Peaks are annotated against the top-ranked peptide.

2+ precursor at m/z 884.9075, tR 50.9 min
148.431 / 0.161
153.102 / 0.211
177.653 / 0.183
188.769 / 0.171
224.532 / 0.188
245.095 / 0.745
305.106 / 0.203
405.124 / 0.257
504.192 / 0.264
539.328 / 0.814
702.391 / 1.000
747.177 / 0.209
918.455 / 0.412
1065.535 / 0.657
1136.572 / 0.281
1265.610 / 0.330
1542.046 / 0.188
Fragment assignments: 539.328 is y5; 702.391 is y6 +Y; 918.455 is y8 +TD; 1065.535 is y9 +F; 1136.572 is y10 +A; 1265.610 is y11 +E; 245.095 is b2 +PM(+15.99); 405.124 is b3 +C(+57.02); 504.192 is b4 +V
Proposed peptides:
1. PM(+15.99)C(+57.02)VEAFTDYPPLGR - almost certain
Mods: oxidation on M2 and carbamidomethylation on C3 | Molecular formula: C78H117N19O24S2 | Calculated monoisotopic mass: 1767.7960 Da | Mass error: +2.5 ppm | Intensity explained: 76% | Bond coverage: 8 of 14 | Source protein: Elongation factor 1-alpha (TEF, Q09069) | Position in protein: 408-422 | Taxon: Sordaria macrospora | Neutral mass: 1767.800 Da

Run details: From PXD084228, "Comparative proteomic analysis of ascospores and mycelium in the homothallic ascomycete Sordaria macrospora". Organism: Sordaria macrospora. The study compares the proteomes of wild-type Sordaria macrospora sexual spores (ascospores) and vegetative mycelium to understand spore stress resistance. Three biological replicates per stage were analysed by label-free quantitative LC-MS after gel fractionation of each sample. Experimental condition: genotype: wild type; medium: SWG medium. Proteolytic enzyme: trypsin. Instrument: Q Exactive HF, HCD.